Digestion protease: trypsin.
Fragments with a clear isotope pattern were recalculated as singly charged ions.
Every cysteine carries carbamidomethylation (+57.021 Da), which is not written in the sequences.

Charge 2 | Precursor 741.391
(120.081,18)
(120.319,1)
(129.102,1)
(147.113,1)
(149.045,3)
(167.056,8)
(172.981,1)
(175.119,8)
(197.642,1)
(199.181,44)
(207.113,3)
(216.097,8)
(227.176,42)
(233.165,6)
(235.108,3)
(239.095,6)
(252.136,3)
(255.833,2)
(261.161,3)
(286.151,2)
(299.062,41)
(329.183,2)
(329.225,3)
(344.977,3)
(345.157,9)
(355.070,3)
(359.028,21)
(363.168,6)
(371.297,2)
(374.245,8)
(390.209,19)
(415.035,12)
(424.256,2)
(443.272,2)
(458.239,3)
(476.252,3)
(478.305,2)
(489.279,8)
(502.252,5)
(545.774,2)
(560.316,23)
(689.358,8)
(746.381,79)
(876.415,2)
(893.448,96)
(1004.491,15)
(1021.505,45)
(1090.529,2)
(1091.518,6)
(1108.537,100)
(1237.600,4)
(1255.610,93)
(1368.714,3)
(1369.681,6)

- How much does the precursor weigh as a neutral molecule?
  Subtract 1.00728 from the m/z and multiply the result by 2: 1480.767 Da.

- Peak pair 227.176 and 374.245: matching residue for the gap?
  Taking the difference yields 147.069, in agreement with phenylalanine (F), residue mass 147.068.

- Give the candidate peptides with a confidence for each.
  ILFSQFGEAVSQR [99%]

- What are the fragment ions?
  120.081 = immonium F | 175.119 = y1 | 199.181 = a2 | 207.113 = internal FS-CO | 216.097 = internal SQ | 227.176 = b2 | 233.165 = internal LF-CO | 235.108 = internal FS | 261.161 = internal LF | 286.151 = y2-NH3 | 345.157 = internal FSQ-H2O | 363.168 = internal FSQ | 374.245 = b3 | 390.209 = y3 | 476.252 = internal LFSQ | 489.279 = y4 | 502.252 = y9-H2O++ | 560.316 = y5 | 689.358 = y6 | 746.381 = y7 | 876.415 = y8-NH3 | 893.448 = y8 | 1021.505 = y9 | 1090.529 = y10-H2O | 1091.518 = y10-NH3 | 1108.537 = y10 | 1237.600 = y11-H2O | 1255.610 = y11

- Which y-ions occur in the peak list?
  y1, y3, y4, y5, y6, y7, y8, y9, y10 and y11.

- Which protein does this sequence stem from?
  Proteasome activator complex subunit 4B-like (LOC113498779, A0A7E5W289, Trichoplusia ni), residues 1389 to 1401.